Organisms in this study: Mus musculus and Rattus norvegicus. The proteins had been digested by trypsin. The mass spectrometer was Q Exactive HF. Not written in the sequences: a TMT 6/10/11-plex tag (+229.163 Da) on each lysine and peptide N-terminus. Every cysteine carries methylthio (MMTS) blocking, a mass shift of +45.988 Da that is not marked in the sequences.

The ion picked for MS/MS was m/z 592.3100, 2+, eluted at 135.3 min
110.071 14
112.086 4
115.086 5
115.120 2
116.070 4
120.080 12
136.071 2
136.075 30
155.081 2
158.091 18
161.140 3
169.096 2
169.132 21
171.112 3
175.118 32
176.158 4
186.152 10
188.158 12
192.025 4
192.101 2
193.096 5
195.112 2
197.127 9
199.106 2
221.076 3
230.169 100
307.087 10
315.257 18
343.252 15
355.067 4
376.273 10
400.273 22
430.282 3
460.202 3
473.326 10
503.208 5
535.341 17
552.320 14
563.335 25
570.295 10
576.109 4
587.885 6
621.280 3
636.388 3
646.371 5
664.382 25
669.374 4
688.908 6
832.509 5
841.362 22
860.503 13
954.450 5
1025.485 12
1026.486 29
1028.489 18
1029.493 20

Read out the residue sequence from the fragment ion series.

Neutral precursor mass: 1182.605 Da, from m/z 592.3100 at charge 2+.

We read the y series from the C-terminus, starting from water plus a proton (19.018):
y1 175.118: +156.100 = R
y? 621.280: +446.162 = a gap that this step does not resolve
y? 841.362: +220.082 = a gap consistent with G + Y
From the final y ion to the whole peptide (MH+): 342.25 = L/I with the terminal +229.16

Series: b; read from: N-terminus; start: a proton (1.007):
b1 343.252: +342.245 = L/I with the terminal +229.16
b2 400.273: +57.021 = G
b3 563.335: +163.062 = Y
b4 664.382: +101.047 = T
b6 860.503: +196.121 = a gap consistent with P + V
Between the last b ion and the whole peptide (MH+ - H2O): 305.10 = a gap consistent with C(+45.99) + R

Given the precursor mass, the b ion at 860.503 and the y ion at 175.118 break bonds that are 149.00 apart: C(+45.99)

That gives LGYT[196.121 Da]CR; these steps do not settle the rest. Mass does not tell L from I, so L stands for either.

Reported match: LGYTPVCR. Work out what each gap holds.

Gap 196.121 -> PV (196.121)
Peptide mass: 1182.609 Da (calculated).

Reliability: firm
What each peak is: tag ion 230.169, y1 175.118, immonium Y 136.075, b4 664.382, b3 563.335, b2 400.273, y7 841.362, y1-NH3 158.091, a1 315.257, a3 535.341, b1 343.252, b6 860.503, y2-NH3 307.087, b4-H2O 646.371, y4-NH3 503.208, a6 832.509, immonium R-NH3 112.086, y5 621.280, a4 636.388